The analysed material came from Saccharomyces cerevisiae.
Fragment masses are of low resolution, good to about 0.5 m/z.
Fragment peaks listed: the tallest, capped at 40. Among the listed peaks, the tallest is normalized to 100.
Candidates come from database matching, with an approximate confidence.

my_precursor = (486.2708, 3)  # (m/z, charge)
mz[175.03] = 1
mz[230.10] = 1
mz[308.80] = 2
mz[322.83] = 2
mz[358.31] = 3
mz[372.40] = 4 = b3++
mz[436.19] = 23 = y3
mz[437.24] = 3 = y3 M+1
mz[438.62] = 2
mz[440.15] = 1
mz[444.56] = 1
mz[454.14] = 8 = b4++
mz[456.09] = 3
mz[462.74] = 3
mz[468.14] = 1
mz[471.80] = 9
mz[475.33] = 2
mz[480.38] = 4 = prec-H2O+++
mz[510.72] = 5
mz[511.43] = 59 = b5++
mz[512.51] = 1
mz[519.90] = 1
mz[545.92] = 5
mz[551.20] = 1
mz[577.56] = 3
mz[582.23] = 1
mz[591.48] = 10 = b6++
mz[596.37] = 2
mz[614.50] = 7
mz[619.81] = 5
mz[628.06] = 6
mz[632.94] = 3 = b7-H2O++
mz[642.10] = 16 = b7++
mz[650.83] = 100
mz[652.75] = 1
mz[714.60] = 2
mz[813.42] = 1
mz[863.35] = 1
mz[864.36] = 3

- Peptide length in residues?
  A total of 8 residues.

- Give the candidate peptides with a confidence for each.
  [TMT6plex]-GK[TMT6plex]VYDC[Carbamidomethyl]TR 0.99

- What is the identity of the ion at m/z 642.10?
  Ion b7++ is the peak at m/z 642.10: the first 7 residues (GKVYDCT), charge 2+.

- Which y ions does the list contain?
  y3.